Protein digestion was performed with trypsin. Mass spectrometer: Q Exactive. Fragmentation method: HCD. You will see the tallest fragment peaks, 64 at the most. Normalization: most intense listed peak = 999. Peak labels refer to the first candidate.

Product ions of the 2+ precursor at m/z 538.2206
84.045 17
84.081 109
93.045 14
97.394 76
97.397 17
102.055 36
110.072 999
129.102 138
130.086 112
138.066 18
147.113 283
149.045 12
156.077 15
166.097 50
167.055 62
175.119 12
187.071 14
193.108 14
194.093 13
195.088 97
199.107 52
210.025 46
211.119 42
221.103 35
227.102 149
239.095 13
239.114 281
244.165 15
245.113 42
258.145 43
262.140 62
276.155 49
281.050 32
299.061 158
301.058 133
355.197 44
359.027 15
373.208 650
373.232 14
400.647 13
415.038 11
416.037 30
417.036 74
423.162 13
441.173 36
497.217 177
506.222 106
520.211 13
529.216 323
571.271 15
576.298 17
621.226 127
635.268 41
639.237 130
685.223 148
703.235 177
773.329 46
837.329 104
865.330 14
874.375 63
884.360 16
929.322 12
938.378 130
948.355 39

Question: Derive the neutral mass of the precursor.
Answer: Neutral mass: 1074.427 Da; formula: (m/z − 1.00728) × 2.

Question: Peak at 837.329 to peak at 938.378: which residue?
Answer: Gap: 101.049 | Match: threonine (T) | Residue mass: 101.048

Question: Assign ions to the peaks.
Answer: 147.11 [y1+ +K] | 276.16 [y2+ +E] | 373.21 [y3+ +P] | 635.27 [y5+ +M(ox)D] | 837.33 [y7+ +SD] | 938.38 [y8+ +T] | 239.11 [b2+ +HT] | 441.17 [b4+ +SD] | 703.24 [b6+ +M(ox)D] | 400.65 [b7++ +P] | 929.32 [b8+ +E] | 129.10 [y1-H2O+] | 130.09 [y1-NH3+] | 258.15 [y2-H2O+] | 355.20 [y3-H2O+] | 571.27 [y5-CH4SO+] | 773.33 [y7-CH4SO+] | 874.38 [y8-CH4SO+] | 221.10 [b2-H2O+] | 423.16 [b4-H2O+] | 639.24 [b6-CH4SO+] | 685.22 [b6-H2O+] | 865.33 [b8-CH4SO+] | 211.12 [a2+] | 506.22 [p-CH4SO++] | 529.22 [p-H2O++] | 199.11 [internal PE-CO] | 227.10 [internal PE] | 84.05 [E-H2O immonium] | 84.08 [K-NH3 immonium] | 102.06 [E immonium] | 110.07 [H immonium]

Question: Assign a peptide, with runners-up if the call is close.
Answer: HTSDM(ox)DPEK (confidence 0.99)

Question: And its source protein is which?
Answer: Arginine kinase (PLOB_00011078, A0ABN8QZ33), residues 493 to 501.

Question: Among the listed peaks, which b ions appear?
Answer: b2, b4, b6, b7 and b8.

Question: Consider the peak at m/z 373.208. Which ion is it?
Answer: That's y3+ at m/z 373.208, in other words the last 3 residues (PEK), charge 1+.

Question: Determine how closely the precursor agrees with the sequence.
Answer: A theoretical m/z of 538.2217 puts the error at -2.0 ppm.